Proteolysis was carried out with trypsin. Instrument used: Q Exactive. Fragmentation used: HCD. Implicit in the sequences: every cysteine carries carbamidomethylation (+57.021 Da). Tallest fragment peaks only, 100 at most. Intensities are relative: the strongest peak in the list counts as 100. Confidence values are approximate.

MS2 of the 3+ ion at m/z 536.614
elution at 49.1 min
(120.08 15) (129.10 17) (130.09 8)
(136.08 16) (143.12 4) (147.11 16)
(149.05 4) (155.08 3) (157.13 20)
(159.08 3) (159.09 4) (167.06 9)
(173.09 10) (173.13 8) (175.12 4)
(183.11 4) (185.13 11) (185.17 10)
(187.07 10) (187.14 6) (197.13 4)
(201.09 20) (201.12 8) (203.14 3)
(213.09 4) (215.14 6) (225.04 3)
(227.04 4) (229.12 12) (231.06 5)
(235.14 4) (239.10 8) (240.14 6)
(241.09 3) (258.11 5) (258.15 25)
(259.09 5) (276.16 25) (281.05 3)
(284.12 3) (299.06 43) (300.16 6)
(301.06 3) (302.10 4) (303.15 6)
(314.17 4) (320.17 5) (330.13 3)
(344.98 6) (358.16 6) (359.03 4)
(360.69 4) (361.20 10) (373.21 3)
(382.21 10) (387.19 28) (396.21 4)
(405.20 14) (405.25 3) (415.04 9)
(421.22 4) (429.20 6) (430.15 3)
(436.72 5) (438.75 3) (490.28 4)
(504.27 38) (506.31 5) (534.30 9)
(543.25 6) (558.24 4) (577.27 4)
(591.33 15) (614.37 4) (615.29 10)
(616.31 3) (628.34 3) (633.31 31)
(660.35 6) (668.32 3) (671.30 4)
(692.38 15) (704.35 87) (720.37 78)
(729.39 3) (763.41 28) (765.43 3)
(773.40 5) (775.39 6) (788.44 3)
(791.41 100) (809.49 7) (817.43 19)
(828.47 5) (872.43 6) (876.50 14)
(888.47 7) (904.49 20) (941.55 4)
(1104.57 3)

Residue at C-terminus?
Lysine (K)

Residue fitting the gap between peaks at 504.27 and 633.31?
gap=129.04; residue=glutamate (E); residue mass=129.04

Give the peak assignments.
y_1 147.11 | y_2 276.16 | y_3 405.20 | y_4 504.27 | y_5 633.31 | y_6 704.35 | y_7 817.43 | y_8 888.47 | b_2 320.17 | b_3 421.22 | b_4 534.30 | b_5 591.33 | b_6 720.37 | b_6++ 360.69 | b_7 791.41 | b_7++ 396.21 | b_8 904.49 | b_10 1104.57 | y_1-H2O 129.10 | y_1-NH3 130.09 | y_2-H2O 258.15 | y_3-H2O 387.19 | b_2-NH3 303.15 | b_7-H2O 773.40 | a_4 506.31 | a_6 692.38 | a_7 763.41 | a_8 876.50 | int AL-CO 157.13 | int GE-CO 159.08 | int EA-CO 173.09 | int AL 185.13 | int GE 187.07 | int TI-CO 187.14 | int TI-H2O 197.13 | int EA 201.09 | int EV-CO 201.12 | int TI 215.14 | int EV 229.12 | int GEA 258.11 | int EE 259.09 | int IGE 300.16 | int EAL 314.17 | int EVE 358.16 | int AEVE 429.20 | immonium Y 136.08

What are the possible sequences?
1) YRTIGEALAEVEEK | 0.99

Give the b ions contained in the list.
b2, b3, b4, b5, b6, b7, b8 and b10.